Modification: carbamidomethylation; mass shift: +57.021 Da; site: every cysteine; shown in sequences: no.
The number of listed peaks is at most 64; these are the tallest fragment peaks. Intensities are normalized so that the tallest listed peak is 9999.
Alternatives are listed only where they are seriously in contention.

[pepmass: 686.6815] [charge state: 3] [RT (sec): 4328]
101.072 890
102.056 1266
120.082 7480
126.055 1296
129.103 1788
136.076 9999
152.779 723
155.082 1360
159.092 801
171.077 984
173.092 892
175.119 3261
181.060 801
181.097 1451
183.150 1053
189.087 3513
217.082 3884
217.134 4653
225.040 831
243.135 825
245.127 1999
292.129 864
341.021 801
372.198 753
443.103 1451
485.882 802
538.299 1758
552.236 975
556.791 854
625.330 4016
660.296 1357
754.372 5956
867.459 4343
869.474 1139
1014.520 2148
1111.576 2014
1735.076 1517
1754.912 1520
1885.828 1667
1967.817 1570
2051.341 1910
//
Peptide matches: {"SEYQGPLATPFIESLYSR": "strong, 90%"}
Modifications: none; Molecular formula: C94H140N22O30; Bonds covered: 8 of 17; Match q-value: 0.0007; Neutral mass: 2057.023 Da
Matched peaks: 101.072 immonium Q | 102.056 immonium E | 120.082 immonium F | 136.076 immonium Y | 155.082 internal-GP | 173.092 internal-AT | 175.119 y1 | 189.087 a2 | 217.082 b2 | 243.135 internal-IE | 245.127 y2-17 | 292.129 internal-YQ | 538.299 y4 | 625.330 y5 | 754.372 y6 | 867.459 y7 | 1014.520 y8 | 1111.576 y9

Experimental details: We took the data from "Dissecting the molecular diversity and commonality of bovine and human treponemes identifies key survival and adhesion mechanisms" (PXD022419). Conditions of this sample: material: cell pellet. The protease used was trypsin. Mass spectrometer used: Q Exactive.